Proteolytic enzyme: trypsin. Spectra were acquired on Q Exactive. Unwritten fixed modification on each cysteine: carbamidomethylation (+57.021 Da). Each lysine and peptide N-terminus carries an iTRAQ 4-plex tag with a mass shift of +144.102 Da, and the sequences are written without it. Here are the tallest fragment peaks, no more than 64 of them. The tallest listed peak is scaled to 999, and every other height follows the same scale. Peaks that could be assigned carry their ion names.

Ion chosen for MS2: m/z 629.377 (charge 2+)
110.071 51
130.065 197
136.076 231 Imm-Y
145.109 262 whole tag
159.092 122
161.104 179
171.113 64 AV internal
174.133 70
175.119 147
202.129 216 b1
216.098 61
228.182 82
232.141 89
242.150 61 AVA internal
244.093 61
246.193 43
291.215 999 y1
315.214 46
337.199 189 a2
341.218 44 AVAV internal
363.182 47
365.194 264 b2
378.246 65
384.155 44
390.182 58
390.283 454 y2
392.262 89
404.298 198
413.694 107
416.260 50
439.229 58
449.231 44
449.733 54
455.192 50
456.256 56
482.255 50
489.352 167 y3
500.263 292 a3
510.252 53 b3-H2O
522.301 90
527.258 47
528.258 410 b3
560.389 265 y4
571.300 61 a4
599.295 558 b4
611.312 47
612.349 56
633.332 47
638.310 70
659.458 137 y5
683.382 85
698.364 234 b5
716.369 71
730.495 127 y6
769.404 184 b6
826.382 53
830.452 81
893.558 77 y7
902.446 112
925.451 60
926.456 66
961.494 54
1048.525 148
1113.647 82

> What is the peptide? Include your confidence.
GYYAVAVVK - 99%

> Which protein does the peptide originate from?
Serotransferrin (Tf, Q921I1), residues 447 to 455 (other genes whose proteins hold it: 1).

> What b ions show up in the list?
b1, b2, b3, b4, b5 and b6.

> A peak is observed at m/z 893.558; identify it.
mz=893.558; ion=y7; description=the last 7 residues (YAVAVVK), charge 1+